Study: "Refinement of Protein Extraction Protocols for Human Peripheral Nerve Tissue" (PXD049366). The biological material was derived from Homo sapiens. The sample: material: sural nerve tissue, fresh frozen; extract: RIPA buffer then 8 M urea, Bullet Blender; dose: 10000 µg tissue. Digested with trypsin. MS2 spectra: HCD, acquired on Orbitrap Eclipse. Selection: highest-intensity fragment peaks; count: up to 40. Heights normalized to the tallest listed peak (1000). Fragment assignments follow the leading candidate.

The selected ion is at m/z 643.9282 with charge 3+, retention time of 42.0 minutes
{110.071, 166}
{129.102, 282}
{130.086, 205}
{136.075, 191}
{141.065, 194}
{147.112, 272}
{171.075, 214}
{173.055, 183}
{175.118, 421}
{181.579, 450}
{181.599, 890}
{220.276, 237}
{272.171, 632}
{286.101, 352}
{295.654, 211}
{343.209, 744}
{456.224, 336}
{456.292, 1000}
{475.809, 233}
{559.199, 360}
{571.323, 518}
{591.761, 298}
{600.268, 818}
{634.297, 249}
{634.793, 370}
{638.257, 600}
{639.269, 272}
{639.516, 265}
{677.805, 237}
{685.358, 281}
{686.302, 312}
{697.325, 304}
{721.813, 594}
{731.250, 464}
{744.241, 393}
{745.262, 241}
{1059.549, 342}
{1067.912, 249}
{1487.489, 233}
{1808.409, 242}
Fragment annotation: 175.118: y_1 +R; 272.171: y_2 +P; 343.209: y_3 +A; 456.292: y_4 +I; 571.323: y_5 +D; 685.358: y_6 +N; 600.268: y_11++; 686.302: y_13++ +GD; 721.813: y_14++ +A; 173.055: b_2 +GD; 559.199: b_6; 731.250: b_8 +GD; 591.761: y_11-NH3++; 638.257: parent-NH3+++; 171.075: int P[+15.9949]G
Putative peptide: GDEGEAGDP[+15.9949]GDDNNDIAPR
Estimated confidence: more likely than not